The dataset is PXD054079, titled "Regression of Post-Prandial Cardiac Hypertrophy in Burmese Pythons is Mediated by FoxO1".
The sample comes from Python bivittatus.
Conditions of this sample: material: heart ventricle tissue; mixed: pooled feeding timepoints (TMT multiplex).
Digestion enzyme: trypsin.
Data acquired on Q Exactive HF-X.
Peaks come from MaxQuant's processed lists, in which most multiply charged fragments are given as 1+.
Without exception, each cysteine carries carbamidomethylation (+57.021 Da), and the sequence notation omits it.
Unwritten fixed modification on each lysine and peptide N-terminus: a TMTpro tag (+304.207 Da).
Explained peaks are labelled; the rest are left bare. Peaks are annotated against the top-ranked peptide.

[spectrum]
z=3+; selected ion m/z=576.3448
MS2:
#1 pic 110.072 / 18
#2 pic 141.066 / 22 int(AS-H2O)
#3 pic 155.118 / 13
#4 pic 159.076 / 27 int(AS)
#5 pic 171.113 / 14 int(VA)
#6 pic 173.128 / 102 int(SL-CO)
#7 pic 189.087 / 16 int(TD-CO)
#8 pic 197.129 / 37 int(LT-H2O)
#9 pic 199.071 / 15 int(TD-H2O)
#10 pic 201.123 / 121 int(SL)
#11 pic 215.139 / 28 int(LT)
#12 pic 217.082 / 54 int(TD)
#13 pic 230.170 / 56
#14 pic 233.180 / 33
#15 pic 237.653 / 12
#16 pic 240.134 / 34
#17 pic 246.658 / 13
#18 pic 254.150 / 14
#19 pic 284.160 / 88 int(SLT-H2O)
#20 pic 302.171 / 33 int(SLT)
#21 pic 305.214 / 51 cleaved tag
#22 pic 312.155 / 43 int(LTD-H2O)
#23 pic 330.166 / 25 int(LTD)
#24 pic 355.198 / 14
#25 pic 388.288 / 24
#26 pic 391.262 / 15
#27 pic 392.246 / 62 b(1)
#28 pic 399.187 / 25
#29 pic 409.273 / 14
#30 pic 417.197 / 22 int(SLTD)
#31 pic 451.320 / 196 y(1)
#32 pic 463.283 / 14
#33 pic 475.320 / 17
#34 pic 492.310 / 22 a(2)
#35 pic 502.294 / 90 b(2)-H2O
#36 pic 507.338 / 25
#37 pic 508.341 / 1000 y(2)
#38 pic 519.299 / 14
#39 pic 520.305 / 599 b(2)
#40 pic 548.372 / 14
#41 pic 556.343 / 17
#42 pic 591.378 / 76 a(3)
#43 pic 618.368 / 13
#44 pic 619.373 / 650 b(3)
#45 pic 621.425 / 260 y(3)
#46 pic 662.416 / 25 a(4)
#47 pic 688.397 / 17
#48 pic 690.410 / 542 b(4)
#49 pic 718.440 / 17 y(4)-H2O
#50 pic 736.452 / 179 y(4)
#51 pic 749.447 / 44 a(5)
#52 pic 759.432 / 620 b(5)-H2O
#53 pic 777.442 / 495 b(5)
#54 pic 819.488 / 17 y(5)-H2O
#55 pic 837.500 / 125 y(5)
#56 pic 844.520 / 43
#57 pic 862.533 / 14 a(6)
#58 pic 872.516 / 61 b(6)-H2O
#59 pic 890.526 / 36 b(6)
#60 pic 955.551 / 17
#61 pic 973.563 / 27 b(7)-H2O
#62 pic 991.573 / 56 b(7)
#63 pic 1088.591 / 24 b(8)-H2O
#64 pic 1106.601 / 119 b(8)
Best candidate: SQVASLTDLGK
Match confidence: 99%
PTMs: only the fixed ones
Chemical formula: C63[13C]14H133N15[15N]4O24
Monoisotopic mass: 1726.0122 Da
Error: +0.2 ppm
Protein match: ATP synthase subunit gamma (ATP5F1C, A0A9F2R707)